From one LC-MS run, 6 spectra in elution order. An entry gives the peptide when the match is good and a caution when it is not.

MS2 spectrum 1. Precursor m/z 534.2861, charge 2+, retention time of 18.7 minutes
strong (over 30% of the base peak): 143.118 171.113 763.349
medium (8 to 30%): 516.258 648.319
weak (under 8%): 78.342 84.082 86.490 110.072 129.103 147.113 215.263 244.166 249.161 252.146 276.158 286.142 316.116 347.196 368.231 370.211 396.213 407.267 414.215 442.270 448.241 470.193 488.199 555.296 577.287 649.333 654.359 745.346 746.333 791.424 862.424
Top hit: YIHVSSHPK [90%]
Marked peaks: imm(K-NH3) 84.082, imm(H) 110.072, y1-H2O 129.103, y1 147.113, y2 244.166, a2 249.161, y7²⁺ 396.213, b3 414.215, y5 555.296, y6 654.359, y7 791.424

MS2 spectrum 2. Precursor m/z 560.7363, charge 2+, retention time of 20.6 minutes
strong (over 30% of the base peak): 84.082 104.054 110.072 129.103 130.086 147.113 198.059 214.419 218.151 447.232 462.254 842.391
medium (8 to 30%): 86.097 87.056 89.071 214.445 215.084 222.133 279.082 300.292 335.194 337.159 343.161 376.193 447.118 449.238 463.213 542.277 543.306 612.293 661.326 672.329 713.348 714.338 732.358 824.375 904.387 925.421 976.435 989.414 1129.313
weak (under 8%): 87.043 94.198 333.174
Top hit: MM(+15.99)ETYNSTK [75%]; alternatively M(+15.99)METYNSTK [25%]
Marked peaks (best match): imm(K-NH3) 84.082, imm(N) 87.056, imm(M) 104.054, y1-H2O 129.103, y1-NH3 130.086, y1 147.113, b2-CH4SO 215.084, b2 279.082, y3 335.194, y4 449.238, y5 612.293, y6 713.348, y7-H2O 824.375, y7 842.391, y8 989.414

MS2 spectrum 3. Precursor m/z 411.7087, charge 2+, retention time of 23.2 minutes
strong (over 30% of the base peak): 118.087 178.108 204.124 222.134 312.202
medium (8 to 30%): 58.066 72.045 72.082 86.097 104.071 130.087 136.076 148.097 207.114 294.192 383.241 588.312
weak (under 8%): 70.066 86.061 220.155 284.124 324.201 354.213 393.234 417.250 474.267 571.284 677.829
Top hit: AYNGIER [90%]
Marked peaks: imm(L/I) 86.097, imm(Y) 136.076, a2 207.114, y3 417.250, y4 474.267, y5-NH3 571.284, y5 588.312

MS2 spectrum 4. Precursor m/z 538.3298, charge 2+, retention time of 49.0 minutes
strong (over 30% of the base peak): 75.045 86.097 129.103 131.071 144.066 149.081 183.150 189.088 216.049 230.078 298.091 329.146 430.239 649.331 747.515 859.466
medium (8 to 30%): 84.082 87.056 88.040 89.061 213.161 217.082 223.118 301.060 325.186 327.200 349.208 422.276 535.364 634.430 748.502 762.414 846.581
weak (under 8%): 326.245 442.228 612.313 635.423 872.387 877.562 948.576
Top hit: NDVLVIFKK [99%]
Marked peaks: imm(K-NH3) 84.082, imm(L/I) 86.097, a1 87.056, imm(D) 88.040, y1-H2O 129.103, b2 230.078, int LVI 326.245, b3 329.146, y3 422.276, b4 442.228, y4 535.364, y5 634.430, y6 747.515, y7 846.581

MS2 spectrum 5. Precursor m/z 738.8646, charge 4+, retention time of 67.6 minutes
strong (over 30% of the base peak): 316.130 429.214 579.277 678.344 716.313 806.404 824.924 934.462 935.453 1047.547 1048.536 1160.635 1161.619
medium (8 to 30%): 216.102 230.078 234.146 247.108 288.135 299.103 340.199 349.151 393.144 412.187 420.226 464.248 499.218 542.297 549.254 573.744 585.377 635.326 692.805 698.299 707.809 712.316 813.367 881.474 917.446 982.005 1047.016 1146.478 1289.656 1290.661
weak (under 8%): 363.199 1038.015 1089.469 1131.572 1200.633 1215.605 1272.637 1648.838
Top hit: NDYGQLGIENSIGDLYSHEVYPNKVK [90%]
Marked peaks: b2 230.078, b3 393.144, y5 585.377, y14²⁺ 824.924, y15²⁺ 881.474, y17²⁺ 982.005, y18-NH3²⁺ 1038.015, y20²⁺ 1131.572, y10 1200.633, y14 1648.838
Apparently also in the isolation window: WELLQQVDTSTR, 2+, precursor 738.38. Ions: b2 316.130, y3 363.199, b3 429.214, y4 464.248, b4 542.297, y5 579.277, y6 678.344, y7 806.404, y8 934.462, y9 1047.547, y10 1160.635

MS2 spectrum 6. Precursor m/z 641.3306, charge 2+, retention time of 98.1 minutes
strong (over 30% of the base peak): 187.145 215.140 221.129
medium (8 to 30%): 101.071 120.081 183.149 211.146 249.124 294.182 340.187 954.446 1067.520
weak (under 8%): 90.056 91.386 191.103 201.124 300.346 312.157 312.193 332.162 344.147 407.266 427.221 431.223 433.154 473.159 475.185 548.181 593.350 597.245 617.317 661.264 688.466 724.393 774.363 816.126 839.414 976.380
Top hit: TLLDDMWIFK [99%]
Marked peaks: imm(F) 120.081, a2 187.145, b2 215.140, y2 294.182, int LDD 344.147, y3 407.266, int DMW 433.154, int LDDM 475.185, int DDMW 548.181, y4 593.350, y5 724.393, y6 839.414, y7 954.446, y8 1067.520

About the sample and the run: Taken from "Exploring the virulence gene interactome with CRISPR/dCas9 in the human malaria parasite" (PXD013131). Species: Plasmodium falciparum 3D7. The study identifies proteins associated with var virulence gene regulatory elements in Plasmodium falciparum by targeting a tagged, catalytically inactive Cas9 to var promoters or introns, cross-linking, and immunoprecipitating chromatin for label-free proteomics. A non-targeted dCas9 strain served as background control, with replicate immunoprecipitations per strain. Formaldehyde cross-linked ring-stage parasites, nuclear chromatin sonicated, anti-HA immunoprecipitation of dCas9-3HA, on-bead trypsin/LysC digestion, C18 StageTip desalting; nanoLC-MS/MS data-dependent label-free on Q Exactive HF-X. Sample details: strain: 3D7. The digestion used trypsin. Precursors were fragmented using HCD; instrument: Q Exactive HF-X.